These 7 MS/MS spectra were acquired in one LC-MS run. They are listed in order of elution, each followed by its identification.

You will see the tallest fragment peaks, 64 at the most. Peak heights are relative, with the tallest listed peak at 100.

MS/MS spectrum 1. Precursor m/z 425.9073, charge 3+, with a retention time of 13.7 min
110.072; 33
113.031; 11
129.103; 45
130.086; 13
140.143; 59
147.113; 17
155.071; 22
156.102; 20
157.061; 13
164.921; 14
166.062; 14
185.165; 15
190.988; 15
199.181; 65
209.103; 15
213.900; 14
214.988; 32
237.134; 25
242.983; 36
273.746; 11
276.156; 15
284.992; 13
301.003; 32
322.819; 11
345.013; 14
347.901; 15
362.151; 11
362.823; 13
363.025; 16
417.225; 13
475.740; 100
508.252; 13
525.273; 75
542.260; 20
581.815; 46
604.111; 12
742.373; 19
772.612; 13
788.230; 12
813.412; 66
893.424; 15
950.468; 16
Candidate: LLVHAK(+72.02)HEEK
Estimated confidence: 90%
Close rivals: nothing close
Theoretical neutral mass: 1274.6983 Da
Precursor mass error: +1.4 ppm
What each peak is: 147.11 is y1+ | 276.16 is y2+ | 542.26 is y4+ | 742.37 is y5+ | 813.41 is y6+ | 950.47 is y7+ | 475.74 is y7++ | 525.27 is y8++ | 581.82 is y9++ | 129.10 is y1-H2O+ | 130.09 is y1-NH3+ | 199.18 is a2+ | 209.10 is int HA | 237.13 is int VH | 110.07 is imm H

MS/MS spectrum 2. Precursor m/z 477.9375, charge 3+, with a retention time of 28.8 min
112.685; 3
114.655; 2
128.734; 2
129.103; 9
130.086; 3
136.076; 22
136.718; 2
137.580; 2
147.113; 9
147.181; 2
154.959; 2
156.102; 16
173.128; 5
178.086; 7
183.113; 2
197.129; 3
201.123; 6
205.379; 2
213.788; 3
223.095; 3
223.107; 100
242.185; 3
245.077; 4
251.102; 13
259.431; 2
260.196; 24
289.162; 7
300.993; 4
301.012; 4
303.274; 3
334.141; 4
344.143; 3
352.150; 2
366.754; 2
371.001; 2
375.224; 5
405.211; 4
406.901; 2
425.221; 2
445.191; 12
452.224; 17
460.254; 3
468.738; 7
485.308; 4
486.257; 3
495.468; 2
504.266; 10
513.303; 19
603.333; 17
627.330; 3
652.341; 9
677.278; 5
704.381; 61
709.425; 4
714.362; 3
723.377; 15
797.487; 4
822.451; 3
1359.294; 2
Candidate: KVDAVPVAK(+72.02)YGGR
Estimated confidence: 90%
Close rivals: nothing close
Theoretical neutral mass: 1430.7882 Da
Precursor mass error: +1.7 ppm
What each peak is: 289.16 is y3+ | 452.22 is y4+ | 652.34 is y5+ | 723.38 is y6+ | 822.45 is y7+ | 460.25 is y8++ | 513.30 is b5+ | 709.43 is b7+ | 485.31 is a5+ | 136.08 is imm Y

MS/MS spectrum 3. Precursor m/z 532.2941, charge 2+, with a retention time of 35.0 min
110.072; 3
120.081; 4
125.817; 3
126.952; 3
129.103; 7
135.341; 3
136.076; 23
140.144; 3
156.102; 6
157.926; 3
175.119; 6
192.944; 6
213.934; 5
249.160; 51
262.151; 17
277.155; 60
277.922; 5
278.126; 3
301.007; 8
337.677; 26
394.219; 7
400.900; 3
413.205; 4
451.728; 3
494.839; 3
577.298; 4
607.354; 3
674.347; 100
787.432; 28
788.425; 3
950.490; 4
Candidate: LYIPK(+72.02)DSR
Estimated confidence: 90%
Close rivals: nothing close
Theoretical neutral mass: 1062.5710 Da
Precursor mass error: +2.5 ppm
What each peak is: 175.12 is y1+ | 262.15 is y2+ | 577.30 is y4+ | 674.35 is y5+ | 337.68 is y5++ | 787.43 is y6+ | 394.22 is y6++ | 950.49 is y7+ | 277.16 is b2+ | 249.16 is a2+ | 413.21 is int PK(+72.02)D | 136.08 is imm Y

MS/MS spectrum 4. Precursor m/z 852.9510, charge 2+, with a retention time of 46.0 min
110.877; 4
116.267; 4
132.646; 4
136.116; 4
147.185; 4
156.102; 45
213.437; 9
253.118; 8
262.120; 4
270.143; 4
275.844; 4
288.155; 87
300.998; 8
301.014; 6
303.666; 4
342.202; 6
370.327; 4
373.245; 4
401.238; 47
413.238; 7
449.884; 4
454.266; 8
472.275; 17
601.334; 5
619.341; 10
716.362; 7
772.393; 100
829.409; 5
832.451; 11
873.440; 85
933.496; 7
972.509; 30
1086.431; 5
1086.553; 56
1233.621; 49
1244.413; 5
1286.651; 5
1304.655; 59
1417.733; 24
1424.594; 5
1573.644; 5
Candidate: SK(+72.02)IAFNVTPGSEQVR
Estimated confidence: 90%
Close rivals: nothing close
Theoretical neutral mass: 1703.8842 Da
Precursor mass error: +1.9 ppm
What each peak is: 772.39 is y7+ | 873.44 is y8+ | 972.51 is y9+ | 1086.55 is y10+ | 1233.62 is y11+ | 1304.66 is y12+ | 1417.73 is y13+ | 288.16 is b2+ | 401.24 is b3+ | 472.28 is b4+ | 619.34 is b5+ | 832.45 is b7+ | 933.50 is b8+ | 716.36 is b13++ | 270.14 is b2-H2O+ | 454.27 is b4-H2O+ | 601.33 is b5-H2O+ | 373.25 is a3+ | 262.12 is int FN

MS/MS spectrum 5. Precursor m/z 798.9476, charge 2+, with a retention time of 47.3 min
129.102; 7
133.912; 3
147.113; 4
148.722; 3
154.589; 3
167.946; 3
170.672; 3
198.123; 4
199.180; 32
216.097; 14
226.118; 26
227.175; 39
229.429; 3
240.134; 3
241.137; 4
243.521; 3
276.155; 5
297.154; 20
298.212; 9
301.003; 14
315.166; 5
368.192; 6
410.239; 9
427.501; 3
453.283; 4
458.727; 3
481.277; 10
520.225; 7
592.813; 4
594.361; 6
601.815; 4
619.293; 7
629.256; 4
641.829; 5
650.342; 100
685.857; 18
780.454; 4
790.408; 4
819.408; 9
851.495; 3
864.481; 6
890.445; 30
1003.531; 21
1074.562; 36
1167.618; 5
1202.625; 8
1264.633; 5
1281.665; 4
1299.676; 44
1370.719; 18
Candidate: IIAPQAIAK(+72.02)VDEEK
Estimated confidence: 90%
Close rivals: nothing close
Theoretical neutral mass: 1595.8770 Da
Precursor mass error: +2.3 ppm
What each peak is: 147.11 is y1+ | 276.16 is y2+ | 520.23 is y4+ | 619.29 is y5+ | 819.41 is y6+ | 890.45 is y7+ | 1003.53 is y8+ | 1074.56 is y9+ | 1202.63 is y10+ | 601.82 is y10++ | 1299.68 is y11+ | 650.34 is y11++ | 1370.72 is y12+ | 685.86 is y12++ | 227.18 is b2+ | 298.21 is b3+ | 594.36 is b6+ | 129.10 is y1-H2O+ | 592.81 is y10-H2O++ | 1281.67 is y11-H2O+ | 641.83 is y11-NH3++ | 199.18 is a2+ | 198.12 is int PQ-CO | 226.12 is int PQ | 297.15 is int APQ | 368.19 is int APQA | 410.24 is int IAPQ | 481.28 is int PQAIA

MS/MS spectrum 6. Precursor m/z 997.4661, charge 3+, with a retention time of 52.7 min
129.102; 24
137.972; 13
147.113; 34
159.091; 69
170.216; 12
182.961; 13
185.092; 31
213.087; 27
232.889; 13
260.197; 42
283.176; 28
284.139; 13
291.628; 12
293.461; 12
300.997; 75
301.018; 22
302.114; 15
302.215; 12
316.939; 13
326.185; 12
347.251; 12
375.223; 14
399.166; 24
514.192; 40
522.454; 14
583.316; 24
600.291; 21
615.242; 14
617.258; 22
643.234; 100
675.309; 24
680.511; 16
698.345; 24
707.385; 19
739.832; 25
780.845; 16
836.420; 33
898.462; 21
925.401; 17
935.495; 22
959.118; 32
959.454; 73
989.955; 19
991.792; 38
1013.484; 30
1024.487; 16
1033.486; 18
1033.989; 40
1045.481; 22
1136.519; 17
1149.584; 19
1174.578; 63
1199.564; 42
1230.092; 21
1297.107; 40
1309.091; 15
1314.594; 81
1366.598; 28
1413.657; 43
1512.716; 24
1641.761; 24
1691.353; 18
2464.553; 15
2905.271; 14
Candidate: DPWDEPGKPNNVEVVDWDK(+72.02)DHADLK
Estimated confidence: 90%
Close rivals: nothing close
Theoretical neutral mass: 2989.3730 Da
Precursor mass error: +1.2 ppm
What each peak is: 147.11 is y1+ | 260.20 is y2+ | 375.22 is y3+ | 583.32 is y5+ | 698.35 is y6+ | 898.46 is y7+ | 1013.48 is y8+ | 1199.56 is y9+ | 600.29 is y9++ | 1314.59 is y10+ | 1413.66 is y11+ | 1512.72 is y12+ | 1641.76 is y13+ | 1033.49 is y17++ | 1174.58 is y20++ | 959.12 is y24+++ | 213.09 is b2+ | 399.17 is b3+ | 514.19 is b4+ | 643.23 is b5+ | 925.40 is b8+ | 675.31 is b12++ | 739.83 is b13++ | 129.10 is y1-H2O+ | 1024.49 is y17-H2O++ | 1230.09 is y21-H2O++ | 617.26 is b11-NH3++ | 780.85 is b14-NH3++ | 185.09 is a2+ | 615.24 is a5+ | 991.79 is precursor-NH3+++ | 283.18 is int PGK | 284.14 is int PW | 302.11 is int WD | 159.09 is imm W | 959.45 is y24+++ 13C | 1033.99 is y17++ 13C

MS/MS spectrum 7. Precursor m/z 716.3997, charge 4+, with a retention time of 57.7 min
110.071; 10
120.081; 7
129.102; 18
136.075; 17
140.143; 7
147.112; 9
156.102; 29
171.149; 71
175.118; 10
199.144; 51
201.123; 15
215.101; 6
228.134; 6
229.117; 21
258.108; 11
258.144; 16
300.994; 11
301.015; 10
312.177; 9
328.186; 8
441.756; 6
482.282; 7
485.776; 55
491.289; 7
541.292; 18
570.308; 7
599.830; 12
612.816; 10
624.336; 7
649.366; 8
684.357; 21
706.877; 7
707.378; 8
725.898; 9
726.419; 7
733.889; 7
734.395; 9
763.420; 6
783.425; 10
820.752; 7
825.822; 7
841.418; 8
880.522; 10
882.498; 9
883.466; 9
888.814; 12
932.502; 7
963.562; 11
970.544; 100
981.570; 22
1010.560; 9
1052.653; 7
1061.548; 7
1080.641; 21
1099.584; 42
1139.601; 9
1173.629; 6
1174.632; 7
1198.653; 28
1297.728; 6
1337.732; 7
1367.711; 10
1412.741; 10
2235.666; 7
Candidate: VVVSRPIETVQEIDVVEPFTK(+72.02)IHR
Estimated confidence: 90%
Close rivals: nothing close
Theoretical neutral mass: 2861.5651 Da
Precursor mass error: +1.6 ppm
What each peak is: 175.12 is y1+ | 312.18 is y2+ | 726.42 is y5+ | 970.54 is y7+ | 485.78 is y7++ | 1099.58 is y8+ | 1198.65 is y9+ | 599.83 is y9++ | 1297.73 is y10+ | 649.37 is y10++ | 1412.74 is y11+ | 706.88 is y11++ | 763.42 is y12++ | 888.81 is y22+++ | 199.14 is b2+ | 880.52 is b8+ | 981.57 is b9+ | 491.29 is b9++ | 1080.64 is b10+ | 1337.73 is b12+ | 783.43 is b14++ | 882.50 is b16++ | 541.29 is y8-H2O++ | 932.50 is y15-H2O++ | 963.56 is b9-H2O+ | 482.28 is b9-H2O++ | 171.15 is a2+ | 201.12 is int TV | 215.10 is int DV | 228.13 is int VQ | 229.12 is int ID | 258.11 is int QE | 328.19 is int IDV | 110.07 is imm H | 120.08 is imm F | 707.38 is y11++ 13C

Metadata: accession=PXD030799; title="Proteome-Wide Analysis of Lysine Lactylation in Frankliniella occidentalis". Taxonomy: Frankliniella sp. BIOUG14947-G11. Sample details: material: whole insect; extract: anti-lactyllysine immunoaffinity enrichment. Proteins were subjected to digestion with trypsin. The instrument was Q Exactive HF, and the fragmentation method was HCD.